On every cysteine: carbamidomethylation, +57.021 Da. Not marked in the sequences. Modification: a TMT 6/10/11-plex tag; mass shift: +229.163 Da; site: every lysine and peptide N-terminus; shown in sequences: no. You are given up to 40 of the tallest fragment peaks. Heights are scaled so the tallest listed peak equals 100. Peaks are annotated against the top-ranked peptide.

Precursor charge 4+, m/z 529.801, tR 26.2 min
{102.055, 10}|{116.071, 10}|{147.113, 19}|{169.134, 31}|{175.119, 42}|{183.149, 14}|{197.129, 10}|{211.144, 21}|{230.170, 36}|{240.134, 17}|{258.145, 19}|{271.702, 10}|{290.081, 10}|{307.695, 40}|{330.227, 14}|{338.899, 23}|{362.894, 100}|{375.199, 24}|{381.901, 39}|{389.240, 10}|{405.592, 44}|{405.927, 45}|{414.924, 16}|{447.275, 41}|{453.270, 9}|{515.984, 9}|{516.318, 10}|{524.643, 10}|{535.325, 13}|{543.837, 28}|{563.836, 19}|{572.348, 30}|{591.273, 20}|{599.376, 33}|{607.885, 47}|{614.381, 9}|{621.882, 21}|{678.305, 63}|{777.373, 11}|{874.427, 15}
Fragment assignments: 175.119 is y1; 375.199 is y3; 591.273 is y5; 678.305 is y6; 777.373 is y7; 874.427 is y8; 614.381 is b3; 307.695 is b3^2+; 543.837 is b5^2+; 362.894 is b5^3+; 572.348 is b6^2+; 381.901 is b6^3+; 621.882 is b7^2+; 414.924 is b7^3+; 447.275 is b8^3+; 535.325 is b5-17^2+; 563.836 is b6-17^2+; 169.134 is int. VP-28; 197.129 is int. VP; 102.055 is immonium E; 230.170 is tag ion
Top hit: RLDKDGVPVSSEAER
Chance of being right: 0.99
Modifications: only the fixed ones
Theoretical neutral mass: 2115.1690 Da
Intensity explained: 62%
Cleavages seen: 9 of 14
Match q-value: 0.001
Protein's organism: Mus musculus
Neutral mass: 2115.175 Da
Stretches of unproven order: R1-D3, K4-D5, S11-E12, A13-E14

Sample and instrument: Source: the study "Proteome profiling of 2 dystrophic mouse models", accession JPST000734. Sample from Mus musculus. Sample details: strain: C57BL/6 background; material: tibialis anterior muscle; health: mixed: healthy and Duchenne muscular dystrophy models; multiplexed genotypes: wild type, mdx, mdx52 (3 mice each); fraction: IEF fraction 67. The enzyme used for digestion was trypsin. The mass spectrometer used was Q Exactive, with HCD as the fragmentation method.